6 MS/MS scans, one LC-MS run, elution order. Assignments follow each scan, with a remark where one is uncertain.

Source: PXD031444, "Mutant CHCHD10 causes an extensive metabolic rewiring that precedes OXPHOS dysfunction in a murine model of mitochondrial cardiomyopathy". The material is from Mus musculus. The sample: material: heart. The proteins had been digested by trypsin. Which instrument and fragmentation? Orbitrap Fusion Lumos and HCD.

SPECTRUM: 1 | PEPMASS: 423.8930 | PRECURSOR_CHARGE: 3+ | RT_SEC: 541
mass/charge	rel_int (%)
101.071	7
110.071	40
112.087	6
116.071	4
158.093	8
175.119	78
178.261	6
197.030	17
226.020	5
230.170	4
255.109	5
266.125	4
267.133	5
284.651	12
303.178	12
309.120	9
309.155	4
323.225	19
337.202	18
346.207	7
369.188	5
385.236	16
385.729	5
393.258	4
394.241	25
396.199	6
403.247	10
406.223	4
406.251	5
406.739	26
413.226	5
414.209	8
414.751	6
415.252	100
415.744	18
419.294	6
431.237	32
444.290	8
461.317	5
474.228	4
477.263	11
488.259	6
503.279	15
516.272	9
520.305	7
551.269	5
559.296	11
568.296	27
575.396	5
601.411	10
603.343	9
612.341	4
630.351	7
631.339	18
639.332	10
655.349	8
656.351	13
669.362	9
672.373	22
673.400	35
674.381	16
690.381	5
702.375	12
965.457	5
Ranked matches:
#1 [+304.2071]-QSQ[-17.0265]AHQQR	uncertain
#2 [+304.2071]-Q[-17.0265]SQAHQQR	outside chance
Precursor neutral mass: 1268.657 Da
What each peak is, taking the likeliest candidate:
175.119,y1
303.178,y2
431.237,y3
568.296,y4
284.651,y4^2
639.332,y5
520.305,b2
631.339,b3
702.375,b4
158.093,y1-NH3
413.226,y3-H2O
414.209,y3-NH3
551.269,y4-NH3
503.279,b2-NH3
603.343,a3
674.381,a4
101.071,imm. Q
110.071,imm. H
112.087,imm. R-NH3

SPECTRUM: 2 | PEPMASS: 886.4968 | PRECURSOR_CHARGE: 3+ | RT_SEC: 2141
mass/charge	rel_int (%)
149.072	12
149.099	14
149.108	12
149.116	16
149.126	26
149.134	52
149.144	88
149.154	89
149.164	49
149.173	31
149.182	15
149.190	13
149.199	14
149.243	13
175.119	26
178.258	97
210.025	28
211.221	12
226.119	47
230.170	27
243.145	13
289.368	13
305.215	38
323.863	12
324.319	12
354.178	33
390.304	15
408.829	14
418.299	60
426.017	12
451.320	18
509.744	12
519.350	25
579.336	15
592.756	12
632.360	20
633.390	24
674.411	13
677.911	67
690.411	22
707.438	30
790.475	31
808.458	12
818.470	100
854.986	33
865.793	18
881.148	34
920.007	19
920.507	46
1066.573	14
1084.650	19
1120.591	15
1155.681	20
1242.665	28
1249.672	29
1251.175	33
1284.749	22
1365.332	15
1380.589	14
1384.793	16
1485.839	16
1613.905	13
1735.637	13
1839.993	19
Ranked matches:
#1 [+304.2071]-ITNGQPQQTTGAASGGYIK[+304.2071]R via the M+1 peak	secure
Backbone bonds with an ion: 11 of 19 | Source protein: Synaptosomal-associated protein 23 (Snap23, O09044) | Species: Mus musculus | Precursor neutral mass: 2656.469 Da (M+1 peak)
What each peak is:
175.119,y1
1084.650,y7
1155.681,y8
1384.793,y11
1485.839,y12
1613.905,y13
920.007,y15^2
418.299,b1
519.350,b2
633.390,b3
690.411,b4
818.470,b5
390.304,a1
790.475,a5
354.178,internal QPQ
305.215,whole tag
920.507,y15^2 isotope

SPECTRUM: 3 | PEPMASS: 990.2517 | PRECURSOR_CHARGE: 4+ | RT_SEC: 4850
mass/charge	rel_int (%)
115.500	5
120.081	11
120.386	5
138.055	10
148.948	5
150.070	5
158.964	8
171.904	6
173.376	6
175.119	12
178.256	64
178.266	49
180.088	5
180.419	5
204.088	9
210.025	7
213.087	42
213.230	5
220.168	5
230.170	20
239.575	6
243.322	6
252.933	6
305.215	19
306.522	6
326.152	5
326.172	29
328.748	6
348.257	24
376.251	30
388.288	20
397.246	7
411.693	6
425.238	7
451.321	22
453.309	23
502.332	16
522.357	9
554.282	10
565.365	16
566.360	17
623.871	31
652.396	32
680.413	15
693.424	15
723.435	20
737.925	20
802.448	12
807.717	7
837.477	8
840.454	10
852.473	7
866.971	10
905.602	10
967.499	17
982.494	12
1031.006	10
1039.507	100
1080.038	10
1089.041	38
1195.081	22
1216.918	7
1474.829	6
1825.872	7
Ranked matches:
#1 [+304.2071]-APK[+304.2071]PEDIDEEDDDVPDLVENFDEASK[+304.2071]N	probable
Mass error: +7.7 ppm | Backbone bonds with an ion: 16 of 26 | Source protein: Transcription factor BTF3 homolog 4 (Btf3l4, Q9CQH7) | Species: Mus musculus | Precursor neutral mass: 3956.978 Da
What each peak is:
565.365,y2
652.396,y3
723.435,y4
852.473,y5
967.499,y6
376.251,b1
905.602,b3
453.309,b3^2
566.360,b5^2
623.871,b6^2
680.413,b7^2
1474.829,b8
737.925,b8^2
802.448,b9^2
866.971,b10^2
1039.507,b13^2
1089.041,b14^2
1195.081,b16^2
1031.006,b13-NH3^2
1080.038,b14-H2O^2
348.257,a1
213.087,internal PD
326.172,internal PDL
425.238,internal VPDL
554.282,internal PDLVE
120.081,imm. F
305.215,whole tag

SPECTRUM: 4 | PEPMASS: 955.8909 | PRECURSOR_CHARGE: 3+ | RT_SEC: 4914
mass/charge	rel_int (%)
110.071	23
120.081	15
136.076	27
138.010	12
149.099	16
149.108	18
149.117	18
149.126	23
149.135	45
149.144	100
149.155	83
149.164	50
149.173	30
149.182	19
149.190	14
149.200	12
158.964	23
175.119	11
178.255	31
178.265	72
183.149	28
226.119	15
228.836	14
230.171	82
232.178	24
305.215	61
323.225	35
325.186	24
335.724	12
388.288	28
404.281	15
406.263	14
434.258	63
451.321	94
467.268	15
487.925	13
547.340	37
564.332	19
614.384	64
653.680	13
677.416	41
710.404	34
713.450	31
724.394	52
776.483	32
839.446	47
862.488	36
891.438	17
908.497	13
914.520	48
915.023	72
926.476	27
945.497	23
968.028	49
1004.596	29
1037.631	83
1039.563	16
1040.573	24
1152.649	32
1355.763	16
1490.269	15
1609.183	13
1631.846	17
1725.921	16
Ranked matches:
#1 [+304.2071]-ELYESILQK[+304.2071]DPQVVYK[+304.2071] via the M+1 peak	probable
Backbone bonds with an ion: 11 of 15 | Source protein: Phosphatidate cytidylyltransferase, mitochondrial (Tamm41, Q3TUH1) | Species: Mus musculus | Precursor neutral mass: 2864.651 Da (M+1 peak)
What each peak is:
451.321,y1
614.384,y2
713.450,y3
1037.631,y6
434.258,b1
547.340,b2
710.404,b3
839.446,b4
926.476,b5
1039.563,b6
1152.649,b7
914.520,b10^2
406.263,a1
325.186,internal PQV
136.076,imm. Y
305.215,whole tag
915.023,b10^2 isotope
1040.573,b6 isotope

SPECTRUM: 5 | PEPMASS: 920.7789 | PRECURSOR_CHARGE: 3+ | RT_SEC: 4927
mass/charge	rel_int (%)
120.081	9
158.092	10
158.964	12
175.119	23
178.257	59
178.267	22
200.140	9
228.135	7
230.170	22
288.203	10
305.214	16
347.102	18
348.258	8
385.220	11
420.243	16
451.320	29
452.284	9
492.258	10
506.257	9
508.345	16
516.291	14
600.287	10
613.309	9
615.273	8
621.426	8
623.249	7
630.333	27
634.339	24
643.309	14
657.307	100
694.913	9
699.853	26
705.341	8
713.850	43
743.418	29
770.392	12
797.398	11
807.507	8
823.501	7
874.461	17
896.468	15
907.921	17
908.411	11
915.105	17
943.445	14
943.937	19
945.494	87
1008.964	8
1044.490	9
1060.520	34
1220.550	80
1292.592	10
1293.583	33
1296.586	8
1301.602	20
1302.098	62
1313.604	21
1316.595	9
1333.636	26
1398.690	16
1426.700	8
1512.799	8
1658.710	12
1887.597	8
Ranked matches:
#1 [+304.2071]-FREC[+57.0215]NMGNLIC[+57.0215]DAMINNNLR via the M+1 peak	secure
Backbone bonds with an ion: 14 of 19 | Precursor neutral mass: 2759.315 Da (M+1 peak)
What each peak is:
175.119,y1
288.203,y2
516.291,y4
630.333,y5
743.418,y6
874.461,y7
945.494,y8
1060.520,y9
1220.550,y10
1333.636,y11
452.284,b1
506.257,b5^2
600.287,b7^2
1313.604,b8
657.307,b8^2
1426.700,b9
713.850,b9^2
770.392,b10^2
907.921,b12^2
943.445,b13^2
1008.964,b14^2
158.092,y1-NH3
385.220,y3-NH3
613.309,y5-NH3
1296.586,b8-NH3
705.341,b9-NH3^2
1398.690,a9
200.140,internal NL-CO
228.135,internal NL
347.102,internal C[+57.0215]DA
120.081,imm. F
305.214,whole tag

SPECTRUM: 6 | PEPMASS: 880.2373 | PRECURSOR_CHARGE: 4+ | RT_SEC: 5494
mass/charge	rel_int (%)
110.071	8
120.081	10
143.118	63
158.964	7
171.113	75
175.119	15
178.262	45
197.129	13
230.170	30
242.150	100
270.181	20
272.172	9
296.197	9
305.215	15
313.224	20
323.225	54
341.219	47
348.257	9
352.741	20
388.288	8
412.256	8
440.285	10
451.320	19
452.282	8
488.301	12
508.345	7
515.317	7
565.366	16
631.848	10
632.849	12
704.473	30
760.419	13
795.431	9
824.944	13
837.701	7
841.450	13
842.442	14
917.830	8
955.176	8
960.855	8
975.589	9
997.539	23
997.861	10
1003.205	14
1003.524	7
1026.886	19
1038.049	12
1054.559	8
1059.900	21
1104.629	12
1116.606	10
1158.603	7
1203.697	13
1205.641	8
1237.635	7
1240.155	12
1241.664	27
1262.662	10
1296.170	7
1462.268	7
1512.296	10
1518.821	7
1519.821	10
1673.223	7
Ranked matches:
#1 [+304.2071]-AVAVVAQQLLSQGEHYWEVEVGDK[+304.2071]PR via the M+1 peak	probable
Backbone bonds with an ion: 8 of 25 | Source protein: Tripartite motif-containing protein 72 (Trim72, Q1XH17) | Species: Mus musculus | Precursor neutral mass: 3516.920 Da (M+1 peak)
What each peak is:
175.119,y1
272.172,y2
704.473,y3
352.741,y3^2
975.589,y6
488.301,y6^2
1104.629,y7
1203.697,y8
1518.821,y10
841.450,y11^2
1262.662,b20-H2O^2
348.257,a1
110.071,imm. H
305.215,whole tag
1519.821,y10 isotope